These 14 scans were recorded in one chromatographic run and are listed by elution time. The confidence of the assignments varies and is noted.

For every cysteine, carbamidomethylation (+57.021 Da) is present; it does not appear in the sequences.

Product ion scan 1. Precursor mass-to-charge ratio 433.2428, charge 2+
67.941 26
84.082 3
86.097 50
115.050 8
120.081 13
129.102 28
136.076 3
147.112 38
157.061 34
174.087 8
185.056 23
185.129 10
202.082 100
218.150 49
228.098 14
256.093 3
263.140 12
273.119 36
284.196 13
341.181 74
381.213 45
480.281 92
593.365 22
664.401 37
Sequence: SNAIVYAK
Estimated confidence: 99%
Alternatives: none
Calculated monoisotopic mass: 864.4705 Da; Bonds covered: 6 of 7; Protein match: Bifunctional purine biosynthesis protein PurH (purH, Q88DK3)
Annotated peaks:
67.941 26 unassigned
84.082 3 immonium K-NH3
86.097 50 immonium L/I
115.050 8 unassigned
120.081 13 unassigned
129.102 28 y1-H2O
136.076 3 immonium Y
147.112 38 y1
157.061 34 unassigned
174.087 8 a2
185.056 23 b2-NH3
185.129 10 int(AI)
202.082 100 b2
218.150 49 y2
228.098 14 unassigned
256.093 3 b3-NH3
263.140 12 int(VY)
273.119 36 b3
284.196 13 int(AIV)
341.181 74 unassigned
381.213 45 y3
480.281 92 y4
593.365 22 y5
664.401 37 y6

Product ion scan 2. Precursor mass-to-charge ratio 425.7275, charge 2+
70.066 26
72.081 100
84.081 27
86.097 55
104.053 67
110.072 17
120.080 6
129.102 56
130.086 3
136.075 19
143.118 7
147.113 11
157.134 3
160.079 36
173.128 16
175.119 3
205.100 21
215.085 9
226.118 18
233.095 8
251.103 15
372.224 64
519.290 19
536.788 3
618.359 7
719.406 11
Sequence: MTVFPQK
Estimated confidence: 99%
Alternatives: none
Calculated monoisotopic mass: 849.4419 Da; Bonds covered: 5 of 6; Protein match: Lipopolysaccharide export system protein LptC (lptC, Q88P97)
Annotated peaks:
70.066 26 immonium P
72.081 100 immonium V
84.081 27 immonium K-NH3
86.097 55 unassigned
104.053 67 immonium M
110.072 17 unassigned
120.080 6 immonium F
129.102 56 y1-H2O
130.086 3 y1-NH3
136.075 19 unassigned
143.118 7 unassigned
147.113 11 y1
157.134 3 unassigned
160.079 36 unassigned
173.128 16 unassigned
175.119 3 unassigned
205.100 21 a2
215.085 9 b2-H2O
226.118 18 int(PQ)
233.095 8 b2
251.103 15 unassigned
372.224 64 y3
519.290 19 y4
536.788 3 unassigned
618.359 7 y5
719.406 11 y6

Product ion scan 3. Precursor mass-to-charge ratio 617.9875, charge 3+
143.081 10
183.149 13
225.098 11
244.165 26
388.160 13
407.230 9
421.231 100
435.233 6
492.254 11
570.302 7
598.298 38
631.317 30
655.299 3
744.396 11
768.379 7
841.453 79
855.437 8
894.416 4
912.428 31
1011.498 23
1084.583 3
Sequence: AANNFHLSGVPLSHYPK
Estimated confidence: 99%
Alternatives: none
Calculated monoisotopic mass: 1850.9428 Da; Bonds covered: 9 of 16; Protein match: Aspartate ammonia-lyase (aspA, Q88C45)
Annotated peaks:
143.081 10 b2
183.149 13 unassigned
225.098 11 int(SH)
244.165 26 y2
388.160 13 int(SHY)
407.230 9 y3
421.231 100 y7++
435.233 6 int(PLSH)
492.254 11 unassigned
570.302 7 unassigned
598.298 38 int(PLSHY)
631.317 30 y5
655.299 3 b6
744.396 11 y6
768.379 7 b7
841.453 79 y7
855.437 8 y15++
894.416 4 b9-H2O
912.428 31 b9
1011.498 23 b10
1084.583 3 y10

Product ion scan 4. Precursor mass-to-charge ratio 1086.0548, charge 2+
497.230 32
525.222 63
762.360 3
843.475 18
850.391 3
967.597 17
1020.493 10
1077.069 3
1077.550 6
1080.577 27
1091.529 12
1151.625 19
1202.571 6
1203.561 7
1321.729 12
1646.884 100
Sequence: MNAAHPEVAVAPGQNPGELLR
Estimated confidence: 60%
Alternatives: none
Annotated peaks:
497.230 32 a5
525.222 63 b5
762.360 3 unassigned
843.475 18 unassigned
850.391 3 b8
967.597 17 unassigned
1020.493 10 b10
1077.069 3 unassigned
1077.550 6 precursor-NH3++
1080.577 27 y10
1091.529 12 b11
1151.625 19 y11
1202.571 6 unassigned
1203.561 7 unassigned
1321.729 12 y13
1646.884 100 y16

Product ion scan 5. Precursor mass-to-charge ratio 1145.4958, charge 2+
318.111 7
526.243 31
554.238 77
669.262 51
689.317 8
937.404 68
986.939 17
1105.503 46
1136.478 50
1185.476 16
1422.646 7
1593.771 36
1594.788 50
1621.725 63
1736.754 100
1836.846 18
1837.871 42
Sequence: MGEVHDGAATTDWMVQEQER
Estimated confidence: 90%
Alternatives: none
Calculated monoisotopic mass: 2288.9790 Da; Bonds covered: 6 of 19; Protein match: Elongation factor G 1 (fusA, Q88QN8)
Annotated peaks:
318.111 7 b3
526.243 31 a5
554.238 77 b5
669.262 51 b6
689.317 8 y5
937.404 68 y16++
986.939 17 y17++
1105.503 46 y8
1136.478 50 precursor-H2O++
1185.476 16 b12
1422.646 7 unassigned
1593.771 36 unassigned
1594.788 50 unassigned
1621.725 63 y14
1736.754 100 y15
1836.846 18 unassigned
1837.871 42 unassigned

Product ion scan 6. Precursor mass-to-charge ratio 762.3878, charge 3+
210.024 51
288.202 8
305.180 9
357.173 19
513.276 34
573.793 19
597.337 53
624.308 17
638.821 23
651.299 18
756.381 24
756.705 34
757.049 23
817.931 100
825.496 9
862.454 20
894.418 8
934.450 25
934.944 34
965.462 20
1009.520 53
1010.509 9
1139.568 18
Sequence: RENIPNINSTHFSVEEISAK
Estimated confidence: 90%
Alternatives: none
Calculated monoisotopic mass: 2284.1448 Da; Bonds covered: 7 of 19; Protein match: Putative phosphoenolpyruvate synthase regulatory protein (PP_2081, Q88L54)
Annotated peaks:
210.024 51 unassigned
288.202 8 unassigned
305.180 9 y3
357.173 19 int(ENI)
513.276 34 b4
573.793 19 y10++
597.337 53 unassigned
624.308 17 y11++
638.821 23 b11++
651.299 18 unassigned
756.381 24 precursor-H2O+++
756.705 34 precursor-NH3+++
757.049 23 unassigned
817.931 100 unassigned
825.496 9 unassigned
862.454 20 y8
894.418 8 unassigned
934.450 25 b16++
934.944 34 b16++ 13C
965.462 20 unassigned
1009.520 53 y9
1010.509 9 unassigned
1139.568 18 b10

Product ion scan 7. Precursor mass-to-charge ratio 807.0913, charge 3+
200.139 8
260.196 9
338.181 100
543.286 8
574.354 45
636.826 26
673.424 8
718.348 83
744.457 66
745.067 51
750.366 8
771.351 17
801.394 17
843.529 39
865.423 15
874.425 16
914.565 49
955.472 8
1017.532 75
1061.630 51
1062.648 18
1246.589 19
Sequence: ADAKGNVDLACDKFAVAVGSGILK
Estimated confidence: 90%
Alternatives: none
Calculated monoisotopic mass: 2418.2577 Da; Bonds covered: 11 of 23; Protein match: Transaldolase (tal, Q88KX1)
Annotated peaks:
200.139 8 int(AK)
260.196 9 y2
338.181 100 unassigned
543.286 8 unassigned
574.354 45 y6
636.826 26 unassigned
673.424 8 y7
718.348 83 unassigned
744.457 66 y8
745.067 51 y22+++
750.366 8 unassigned
771.351 17 b8
801.394 17 unassigned
843.529 39 y9
865.423 15 unassigned
874.425 16 unassigned
914.565 49 y10
955.472 8 b10
1017.532 75 y20++
1061.630 51 y11
1062.648 18 unassigned
1246.589 19 unassigned

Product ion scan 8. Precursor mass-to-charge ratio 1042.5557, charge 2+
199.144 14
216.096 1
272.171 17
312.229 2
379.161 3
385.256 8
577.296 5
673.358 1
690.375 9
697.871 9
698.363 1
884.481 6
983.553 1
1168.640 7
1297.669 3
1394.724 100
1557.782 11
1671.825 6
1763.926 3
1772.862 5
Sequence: VVITNYPEGQVEQLELPR
Estimated confidence: 99%
Alternatives: none
Calculated monoisotopic mass: 2083.0950 Da; Bonds covered: 11 of 17; Protein match: Glutamine--tRNA ligase (glnS, Q88IU5)
Annotated peaks:
199.144 14 b2
216.096 1 int(TN)
272.171 17 y2
312.229 2 b3
379.161 3 int(TNY)
385.256 8 y3
577.296 5 unassigned
673.358 1 b6-NH3
690.375 9 b6
697.871 9 y12++
698.363 1 unassigned
884.481 6 y7
983.553 1 y8
1168.640 7 y10
1297.669 3 y11
1394.724 100 y12
1557.782 11 y13
1671.825 6 y14
1763.926 3 unassigned
1772.862 5 y15

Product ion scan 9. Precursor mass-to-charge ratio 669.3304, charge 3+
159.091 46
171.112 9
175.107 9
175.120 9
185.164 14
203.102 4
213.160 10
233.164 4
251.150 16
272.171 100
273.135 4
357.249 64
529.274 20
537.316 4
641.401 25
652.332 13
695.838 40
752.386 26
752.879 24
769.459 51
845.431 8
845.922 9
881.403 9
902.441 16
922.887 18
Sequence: TTNWLSFFKNDDKYAR
Estimated confidence: 99%
Alternatives: none
Calculated monoisotopic mass: 2004.9694 Da; Bonds covered: 8 of 15; Protein match: Outer membrane protein assembly factor BamA (bamA, Q88HI4)
Annotated peaks:
159.091 46 immonium W
171.112 9 unassigned
175.107 9 a2
175.120 9 y1
185.164 14 unassigned
203.102 4 b2
213.160 10 unassigned
233.164 4 unassigned
251.150 16 unassigned
272.171 100 unassigned
273.135 4 unassigned
357.249 64 unassigned
529.274 20 unassigned
537.316 4 y4
641.401 25 unassigned
652.332 13 y5
695.838 40 y11++
752.386 26 y12++
752.879 24 unassigned
769.459 51 unassigned
845.431 8 y13++
845.922 9 unassigned
881.403 9 y7
902.441 16 y14++
922.887 18 unassigned

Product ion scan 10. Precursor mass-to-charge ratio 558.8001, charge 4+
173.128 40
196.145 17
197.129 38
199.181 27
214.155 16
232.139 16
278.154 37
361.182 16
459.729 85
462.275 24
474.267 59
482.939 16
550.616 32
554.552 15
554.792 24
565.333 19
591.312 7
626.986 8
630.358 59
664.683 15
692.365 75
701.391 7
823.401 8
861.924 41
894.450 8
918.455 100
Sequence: QLLIDNRDKLEAMTEALMK
Estimated confidence: 90%
Alternatives: none
Calculated monoisotopic mass: 2231.1654 Da; Bonds covered: 7 of 18; Protein match: ATP-dependent zinc metalloprotease FtsH (ftsH, Q88DV1)
Annotated peaks:
173.128 40 unassigned
196.145 17 unassigned
197.129 38 unassigned
199.181 27 unassigned
214.155 16 a2
232.139 16 unassigned
278.154 37 y2
361.182 16 unassigned
459.729 85 unassigned
462.275 24 y4
474.267 59 unassigned
482.939 16 unassigned
550.616 32 y14+++
554.552 15 unassigned
554.792 24 unassigned
565.333 19 b5-H2O
591.312 7 y5
626.986 8 unassigned
630.358 59 unassigned
664.683 15 unassigned
692.365 75 y6
701.391 7 unassigned
823.401 8 y7
861.924 41 unassigned
894.450 8 y8
918.455 100 unassigned

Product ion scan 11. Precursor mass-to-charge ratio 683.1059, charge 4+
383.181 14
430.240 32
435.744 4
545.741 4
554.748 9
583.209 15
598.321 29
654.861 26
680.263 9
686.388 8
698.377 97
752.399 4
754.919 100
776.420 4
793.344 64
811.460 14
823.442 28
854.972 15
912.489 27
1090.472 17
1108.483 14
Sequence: SQHDDPLLDSLLSLCVLHQKPASR
Estimated confidence: 99%
Alternatives: none
Calculated monoisotopic mass: 2728.3966 Da; Bonds covered: 13 of 23; Protein match: Toxin secretion ATP-binding protein (paxB, Q88RG3)
Annotated peaks:
383.181 14 unassigned
430.240 32 y4
435.744 4 unassigned
545.741 4 b10-H2O++
554.748 9 b10++
583.209 15 b5
598.321 29 y10++
654.861 26 y11++
680.263 9 b6
686.388 8 y6
698.377 97 y12++
752.399 4 unassigned
754.919 100 y13++
776.420 4 unassigned
793.344 64 b7
811.460 14 y14++
823.442 28 y7
854.972 15 y15++
912.489 27 y16++
1090.472 17 b10-H2O
1108.483 14 b10

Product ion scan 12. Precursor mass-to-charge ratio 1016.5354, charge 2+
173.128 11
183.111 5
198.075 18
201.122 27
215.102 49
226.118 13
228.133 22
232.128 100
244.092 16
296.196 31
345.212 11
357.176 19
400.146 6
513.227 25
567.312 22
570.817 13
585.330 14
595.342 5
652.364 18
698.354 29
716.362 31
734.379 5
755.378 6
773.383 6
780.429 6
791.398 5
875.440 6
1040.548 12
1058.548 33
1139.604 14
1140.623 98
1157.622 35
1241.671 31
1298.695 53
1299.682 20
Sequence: VTLSTTMGPGLVIDQSSLNV
Estimated confidence: 90%
Alternatives: none
Calculated monoisotopic mass: 2031.0558 Da; Bonds covered: 7 of 19; Protein match: Large ribosomal subunit protein uL1 (rplA, Q88QP4)
Annotated peaks:
173.128 11 a2
183.111 5 b2-H2O
198.075 18 unassigned
201.122 27 b2
215.102 49 y2-NH3
226.118 13 unassigned
228.133 22 int(LN)
232.128 100 y2
244.092 16 int(DQ)
296.196 31 b3-H2O
345.212 11 y3
357.176 19 int(IDQ)
400.146 6 unassigned
513.227 25 unassigned
567.312 22 unassigned
570.817 13 unassigned
585.330 14 b6-H2O
595.342 5 int(PGLVID)
652.364 18 unassigned
698.354 29 unassigned
716.362 31 b7-H2O
734.379 5 b7
755.378 6 unassigned
773.383 6 b8-H2O
780.429 6 unassigned
791.398 5 b8
875.440 6 y8
1040.548 12 b11-H2O
1058.548 33 b11
1139.604 14 b12-H2O
1140.623 98 unassigned
1157.622 35 b12
1241.671 31 y12
1298.695 53 y13
1299.682 20 unassigned

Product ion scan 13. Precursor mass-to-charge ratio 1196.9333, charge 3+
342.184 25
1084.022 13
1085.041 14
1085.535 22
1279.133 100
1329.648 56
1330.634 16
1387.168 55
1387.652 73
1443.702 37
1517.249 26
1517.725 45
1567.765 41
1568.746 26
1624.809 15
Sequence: MPILTFIDTPGAYPGIDAEERNQSEAIAWNLR
Estimated confidence: 90%
Alternatives: none
Calculated monoisotopic mass: 3587.7719 Da; Bonds covered: 8 of 31; Protein match: Acetyl-coenzyme A carboxylase carboxyl transferase subunit alpha (accA, Q88MG4)
Annotated peaks:
342.184 25 b3
1084.022 13 unassigned
1085.041 14 y19++
1085.535 22 y19++ 13C
1279.133 100 y23++
1329.648 56 y24++
1330.634 16 unassigned
1387.168 55 y25++
1387.652 73 unassigned
1443.702 37 y26++
1517.249 26 y27++
1517.725 45 unassigned
1567.765 41 y28++
1568.746 26 unassigned
1624.809 15 unassigned

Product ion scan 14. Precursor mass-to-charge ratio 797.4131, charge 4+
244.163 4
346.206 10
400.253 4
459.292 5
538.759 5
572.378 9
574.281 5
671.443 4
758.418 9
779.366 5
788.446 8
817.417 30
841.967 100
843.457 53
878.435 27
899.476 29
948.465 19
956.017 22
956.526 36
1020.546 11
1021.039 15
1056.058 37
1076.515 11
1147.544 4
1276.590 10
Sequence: ILDRFGDMQAELDPQRLEQEMVLLAQK
Estimated confidence: 90%
Alternatives: none
Calculated monoisotopic mass: 3185.6213 Da; Bonds covered: 11 of 26; Protein match: YicC family protein (PP_5295, Q88C88)
Annotated peaks:
244.163 4 unassigned
346.206 10 y3
400.253 4 unassigned
459.292 5 y4
538.759 5 b9++
572.378 9 y5
574.281 5 b10++
671.443 4 y6
758.418 9 unassigned
779.366 5 unassigned
788.446 8 unassigned
817.417 30 b7
841.967 100 y14++
843.457 53 unassigned
878.435 27 unassigned
899.476 29 y15++
948.465 19 b8
956.017 22 y16++
956.526 36 y16++ 13C
1020.546 11 y17++
1021.039 15 y17++ 13C
1056.058 37 y18++
1076.515 11 b9
1147.544 4 b10
1276.590 10 b11

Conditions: The biological source of the sample is Pseudomonas putida KT2440. Cleaved with trypsin. Data were collected on LTQ Orbitrap XL.